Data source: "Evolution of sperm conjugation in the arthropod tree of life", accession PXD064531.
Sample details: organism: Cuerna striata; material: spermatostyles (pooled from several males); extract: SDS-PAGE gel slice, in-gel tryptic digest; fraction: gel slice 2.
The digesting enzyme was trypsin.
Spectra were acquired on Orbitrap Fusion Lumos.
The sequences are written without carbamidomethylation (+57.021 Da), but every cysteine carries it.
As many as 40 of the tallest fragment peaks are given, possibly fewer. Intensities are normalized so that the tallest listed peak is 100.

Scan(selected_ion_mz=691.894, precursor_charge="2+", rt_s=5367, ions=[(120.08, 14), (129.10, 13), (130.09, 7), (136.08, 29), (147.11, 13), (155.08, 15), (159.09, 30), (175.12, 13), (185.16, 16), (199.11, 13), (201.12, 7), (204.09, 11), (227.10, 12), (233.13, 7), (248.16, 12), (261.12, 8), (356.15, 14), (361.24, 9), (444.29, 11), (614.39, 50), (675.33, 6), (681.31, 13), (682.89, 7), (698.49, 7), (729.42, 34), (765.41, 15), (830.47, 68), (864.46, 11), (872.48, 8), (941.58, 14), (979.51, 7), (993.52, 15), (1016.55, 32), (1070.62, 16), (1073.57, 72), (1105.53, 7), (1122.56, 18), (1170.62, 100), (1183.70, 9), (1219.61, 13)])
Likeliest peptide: IVPGWTN(deam)GIVIGR - firm
Molecular formula: C64H103N17O17 | Calculated monoisotopic mass: 1381.7718 Da | Intensity explained: 58% | Order taken from the database: I1-V2, G8-I9, V10-G12
What each peak is:
1170.62	y11
1073.57	y10
830.47	y8
614.39	y6
729.42	y7
1016.55	y9
159.09	W immonium
185.16	a2
155.08	internal PG
175.12	y1
444.29	y4
682.89	parent-H2O(2+)